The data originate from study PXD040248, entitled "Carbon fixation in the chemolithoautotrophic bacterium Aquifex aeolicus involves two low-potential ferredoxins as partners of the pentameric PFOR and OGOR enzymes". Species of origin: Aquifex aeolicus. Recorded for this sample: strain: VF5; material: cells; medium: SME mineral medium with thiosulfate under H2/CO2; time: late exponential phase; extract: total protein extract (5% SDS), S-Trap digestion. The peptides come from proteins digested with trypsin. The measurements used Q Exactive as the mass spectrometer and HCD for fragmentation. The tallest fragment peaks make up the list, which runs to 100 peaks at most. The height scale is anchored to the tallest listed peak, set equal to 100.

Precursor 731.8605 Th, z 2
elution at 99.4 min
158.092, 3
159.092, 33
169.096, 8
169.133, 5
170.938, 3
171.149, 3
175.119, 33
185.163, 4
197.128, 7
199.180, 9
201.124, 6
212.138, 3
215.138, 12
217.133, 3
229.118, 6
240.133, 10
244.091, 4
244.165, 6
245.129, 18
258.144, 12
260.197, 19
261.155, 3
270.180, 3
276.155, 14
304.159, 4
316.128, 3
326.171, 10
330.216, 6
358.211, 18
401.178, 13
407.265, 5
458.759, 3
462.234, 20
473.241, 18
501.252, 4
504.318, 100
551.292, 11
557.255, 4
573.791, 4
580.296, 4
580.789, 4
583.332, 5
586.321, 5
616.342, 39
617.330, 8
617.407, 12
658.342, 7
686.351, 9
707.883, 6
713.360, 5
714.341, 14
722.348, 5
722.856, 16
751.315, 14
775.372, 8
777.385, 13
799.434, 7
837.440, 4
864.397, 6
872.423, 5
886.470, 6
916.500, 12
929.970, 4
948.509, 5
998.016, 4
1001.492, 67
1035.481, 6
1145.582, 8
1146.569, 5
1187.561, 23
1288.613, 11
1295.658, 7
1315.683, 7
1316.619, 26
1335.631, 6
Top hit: GTLREELSDWEK
ID confidence: almost certain
Chemical formula: C63H99N17O23
Calculated mass: 1461.7100 Da
Error: -2.4 ppm
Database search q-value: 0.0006
Source protein: Bacteriocin (aq_1760, O67639)
Position in protein: 148-159
Organism: Aquifex aeolicus
Neutral mass: 1461.706 Da
Marked peaks: 159.092 W immonium | 244.165 a3 | 258.144 y2-18 | 276.155 y2 | 462.234 y3 | 501.252 b9^2 | 686.351 b6 | 722.856 precursor-18^2 | 777.385 y6 | 799.434 b7 | 886.470 b8 | 1001.492 b9 | 1035.481 y8 | 1187.561 b10 | 1316.619 b11